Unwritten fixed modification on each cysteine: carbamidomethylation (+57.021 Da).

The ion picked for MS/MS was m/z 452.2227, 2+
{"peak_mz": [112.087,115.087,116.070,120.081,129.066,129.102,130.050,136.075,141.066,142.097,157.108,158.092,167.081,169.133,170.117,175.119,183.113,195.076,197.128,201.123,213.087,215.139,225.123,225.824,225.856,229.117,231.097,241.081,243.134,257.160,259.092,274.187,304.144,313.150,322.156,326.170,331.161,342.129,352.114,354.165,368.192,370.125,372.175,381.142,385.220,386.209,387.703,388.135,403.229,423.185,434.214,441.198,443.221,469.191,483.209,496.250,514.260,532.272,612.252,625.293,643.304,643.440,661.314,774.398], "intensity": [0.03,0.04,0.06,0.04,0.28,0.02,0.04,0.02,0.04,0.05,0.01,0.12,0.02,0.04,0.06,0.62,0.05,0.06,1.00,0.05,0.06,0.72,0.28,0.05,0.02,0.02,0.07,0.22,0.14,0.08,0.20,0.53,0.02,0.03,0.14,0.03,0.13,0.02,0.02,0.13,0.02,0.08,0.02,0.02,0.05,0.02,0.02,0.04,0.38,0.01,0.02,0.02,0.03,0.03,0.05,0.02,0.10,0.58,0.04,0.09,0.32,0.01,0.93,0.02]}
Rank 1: EIEEEVR
Match probability: 0.99
Not ruled out: none
Mods: none | Error: -4.1 ppm | Intensity explained: 73% | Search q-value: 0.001 | Cleavage: one end was not made by the enzyme | Order taken from the database: none
Fragment matches:
- Imm-R-NH3, 112.087
- y1-H2O, 157.108
- y1-NH3, 158.092
- y1, 175.119
- int. EV-CO, 201.123
- a2, 215.139
- b2-H2O, 225.123
- int. EV, 229.117
- int. EE-CO, 231.097
- int. EE-H2O, 241.081
- b2, 243.134
- y2-NH3, 257.160
- int. EE, 259.092
- y2, 274.187
- y5-H2O²⁺, 322.156
- y5²⁺, 331.161
- b3-H2O, 354.165
- int. EEE-H2O, 370.125
- b3, 372.175
- y3-H2O, 385.220
- y6²⁺, 387.703
- int. EEE, 388.135
- y3, 403.229
- precursor-H2O²⁺, 443.221
- b4-H2O, 483.209
- y4-H2O, 514.260
- y4, 532.272
- b5-H2O, 612.252
- y5-H2O, 643.304
- y5, 661.314
- y6, 774.398

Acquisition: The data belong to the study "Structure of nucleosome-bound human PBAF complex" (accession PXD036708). The sample derives from Homo sapiens. Structural study of the recombinant 13-subunit human PBAF chromatin remodeling complex bound to an in vitro acetylated nucleosome in the ADP-BeF3 state. Cross-linking mass spectrometry of the PBAF-nucleosome complex supported cryo-EM model building; the three runs are repeat injections of one cross-linked sample. Conditions of this sample: strain: Expi293F; material: purified recombinant PBAF complex bound to acetylated nucleosome; treatment: DSS cross-linking with ADP-BeF3. The digest was prepared with trypsin. Which instrument and fragmentation? Q Exactive and HCD.